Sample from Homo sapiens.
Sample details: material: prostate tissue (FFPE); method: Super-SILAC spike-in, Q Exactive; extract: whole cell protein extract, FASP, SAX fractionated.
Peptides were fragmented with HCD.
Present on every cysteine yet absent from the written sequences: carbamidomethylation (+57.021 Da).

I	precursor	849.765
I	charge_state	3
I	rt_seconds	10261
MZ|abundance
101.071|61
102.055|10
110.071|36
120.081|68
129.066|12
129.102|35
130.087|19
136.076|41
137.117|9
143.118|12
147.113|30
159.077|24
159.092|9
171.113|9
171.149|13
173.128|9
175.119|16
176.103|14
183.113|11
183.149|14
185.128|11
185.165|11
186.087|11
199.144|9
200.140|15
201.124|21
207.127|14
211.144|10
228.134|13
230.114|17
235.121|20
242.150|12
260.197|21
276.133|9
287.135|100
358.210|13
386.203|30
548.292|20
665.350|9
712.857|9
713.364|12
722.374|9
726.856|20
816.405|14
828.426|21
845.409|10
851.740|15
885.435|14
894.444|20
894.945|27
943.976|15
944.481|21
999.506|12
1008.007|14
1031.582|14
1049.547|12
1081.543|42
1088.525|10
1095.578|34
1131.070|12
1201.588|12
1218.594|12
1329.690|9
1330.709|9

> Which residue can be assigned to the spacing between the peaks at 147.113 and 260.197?
Observed 113.084, residue mass 113.084, matched to leucine or isoleucine (L/I).

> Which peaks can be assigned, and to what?
147.113 y1; 260.197 y2; 722.374 y6; 885.435 y7; 1095.578 y9; 548.292 y9 2+; 1329.690 y11; 665.350 y11 2+; 894.444 y15 2+; 943.976 y16 2+; 1008.007 y17 2+; 1081.543 y18 2+; 1131.070 y19 2+; 159.077 b2; 287.135 b3; 386.203 b4; 1218.594 b11; 726.856 b13 2+; 129.102 y1-H2O; 130.087 y1-NH3; 1031.582 y9-CH4SO; 1049.547 y18-CH4SO 2+; 358.210 a4; 828.426 p-CH4SO 3+; 173.128 internal SL-CO; 183.113 internal SL-H2O; 183.149 internal PL-CO; 186.087 internal GQ; 200.140 internal QV-CO; 201.124 internal SL; 211.144 internal PL; 228.134 internal QV; 235.121 internal PH; 276.133 internal FQ; 101.071 imm. Q; 110.071 imm. H; 120.081 imm. F; 136.076 imm. Y; 894.945 y15 2+ M+1; 944.481 y16 2+ M+1

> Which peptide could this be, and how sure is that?
1. TGQVFQVSHSFPHPLYDM(ox)SLLK (almost certain, 99%)

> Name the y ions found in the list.
y1, y2, y6, y7, y9, y11, y15, y16, y17, y18 and y19.

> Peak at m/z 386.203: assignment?
At m/z 386.203 the ion is b4, which denotes the first 4 residues (TGQV), charge 1+.